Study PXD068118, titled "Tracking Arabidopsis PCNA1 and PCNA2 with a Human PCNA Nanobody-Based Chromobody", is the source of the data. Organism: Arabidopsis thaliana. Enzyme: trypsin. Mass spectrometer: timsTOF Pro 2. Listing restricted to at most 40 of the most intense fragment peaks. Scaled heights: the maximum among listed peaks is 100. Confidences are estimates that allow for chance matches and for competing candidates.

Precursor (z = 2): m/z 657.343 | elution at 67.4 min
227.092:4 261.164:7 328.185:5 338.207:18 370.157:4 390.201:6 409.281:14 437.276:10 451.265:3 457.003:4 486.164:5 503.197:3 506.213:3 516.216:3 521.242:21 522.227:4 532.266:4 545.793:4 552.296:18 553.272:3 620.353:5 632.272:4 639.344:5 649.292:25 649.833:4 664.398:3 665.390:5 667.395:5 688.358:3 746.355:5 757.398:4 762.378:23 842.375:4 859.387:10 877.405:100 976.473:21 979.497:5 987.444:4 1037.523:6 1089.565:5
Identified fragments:
m/z 328.185: LVD internal
m/z 338.207: b3
m/z 390.201: y3
m/z 409.281: a4
m/z 437.276: b4
m/z 521.242: y4
m/z 552.296: b5
m/z 632.272: y5-NH3
m/z 649.292: y5
m/z 665.390: b6
m/z 762.378: y6
m/z 859.387: y7-H2O
m/z 877.405: y7
m/z 976.473: y8
m/z 1089.565: y9
Putative peptide: (pyro)-QILVDLQMENK
Confidence: 99%
Chemical formula: C57H96N14O19S
Monoisotopic mass: 1312.6697 Da
Intensity explained: 73%
Cleavages seen: 7 of 10
Measured neutral mass: 1312.671 Da
Order not fixed by the main ion series: Q1-I2, E9-K11